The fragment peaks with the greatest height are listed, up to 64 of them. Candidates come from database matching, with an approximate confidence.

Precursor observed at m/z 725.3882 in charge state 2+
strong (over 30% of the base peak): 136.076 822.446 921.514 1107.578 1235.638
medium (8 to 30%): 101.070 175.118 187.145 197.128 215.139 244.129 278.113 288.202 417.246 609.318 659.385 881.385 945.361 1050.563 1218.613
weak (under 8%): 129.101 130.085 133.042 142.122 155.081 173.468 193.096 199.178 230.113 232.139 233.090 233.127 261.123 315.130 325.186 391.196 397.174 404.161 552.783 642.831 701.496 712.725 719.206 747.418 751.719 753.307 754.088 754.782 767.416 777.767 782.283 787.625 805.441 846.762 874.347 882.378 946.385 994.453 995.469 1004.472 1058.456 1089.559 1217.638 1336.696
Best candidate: LTQGEVYK[+114.0429]ELR
Chance of being right: 99%
Matched intensity: 66%
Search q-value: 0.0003
Protein match: Fatty acid synthase (Fasn, P19096)
Neutral mass: 1448.762 Da
Residues the ladder does not order: none
Fragment ions:
ion	m/z
immonium Q	101.070
immonium Y	136.076
y1	175.118
a2	187.145
b2-H2O	197.128
b2	215.139
TQ internal	230.113
y2	288.202
QGE internal	315.130
b3-H2O	325.186
y3	417.246
y9-H2O^2+	609.318
y4	659.385
y5	822.446
y6	921.514
y7	1050.563
y8-H2O	1089.559
y8	1107.578
y9-H2O	1217.638
y9-NH3	1218.613
y9	1235.638
y10	1336.696

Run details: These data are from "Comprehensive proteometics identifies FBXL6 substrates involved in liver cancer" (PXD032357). Species sampled: Mus musculus. Recorded for this sample: material: liver tissue; health: normal tissue. Proteolytic enzyme: trypsin. Acquisition details: instrument Orbitrap Fusion, fragmentation HCD.